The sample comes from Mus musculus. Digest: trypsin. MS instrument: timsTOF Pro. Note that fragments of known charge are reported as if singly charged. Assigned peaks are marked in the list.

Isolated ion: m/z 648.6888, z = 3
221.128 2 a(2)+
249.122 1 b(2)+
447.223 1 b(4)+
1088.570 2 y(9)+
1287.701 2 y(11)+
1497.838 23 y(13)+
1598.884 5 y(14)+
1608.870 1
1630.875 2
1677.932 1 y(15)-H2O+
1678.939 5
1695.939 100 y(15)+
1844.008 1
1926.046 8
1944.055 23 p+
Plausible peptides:
  TFPTPIAKPPVFTGK(+72.02)DR (35%)